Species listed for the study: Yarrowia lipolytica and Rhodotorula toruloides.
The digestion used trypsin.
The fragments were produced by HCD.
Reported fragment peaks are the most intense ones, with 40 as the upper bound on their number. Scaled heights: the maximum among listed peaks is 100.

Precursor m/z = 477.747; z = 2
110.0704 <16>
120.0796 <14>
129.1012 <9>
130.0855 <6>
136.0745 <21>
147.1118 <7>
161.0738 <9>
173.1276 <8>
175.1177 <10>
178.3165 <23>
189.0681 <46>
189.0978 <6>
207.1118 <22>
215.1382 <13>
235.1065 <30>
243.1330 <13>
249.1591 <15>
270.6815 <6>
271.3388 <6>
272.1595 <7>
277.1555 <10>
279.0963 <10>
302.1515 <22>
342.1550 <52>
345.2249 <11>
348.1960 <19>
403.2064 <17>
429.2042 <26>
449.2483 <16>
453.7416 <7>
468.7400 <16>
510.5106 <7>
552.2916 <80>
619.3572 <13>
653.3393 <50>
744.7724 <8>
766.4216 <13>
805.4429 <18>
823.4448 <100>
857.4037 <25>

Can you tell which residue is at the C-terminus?
W, tryptophan.

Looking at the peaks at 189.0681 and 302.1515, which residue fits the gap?
The gap amounts to 113.0834; the matching residue is leucine or isoleucine (L/I) at residue mass 113.0841.

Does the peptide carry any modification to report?
None.

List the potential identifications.
1) MGLTPLHW - 0.99

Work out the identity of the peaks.
342.1550 → y2 +HW
552.2916 → y4 +PL
653.3393 → y5 +T
766.4216 → y6 +L
823.4448 → y7 +G
189.0681 → b2 +MG
302.1515 → b3 +L
161.0738 → a2
468.7400 → precursor-H2O++
215.1382 → int(LT)
272.1595 → int(GLT)
449.2483 → int(TPLH)
110.0704 → immonium H

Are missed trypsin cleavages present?
Missed cleavages: none.

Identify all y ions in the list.
y2, y4, y5, y6 and y7.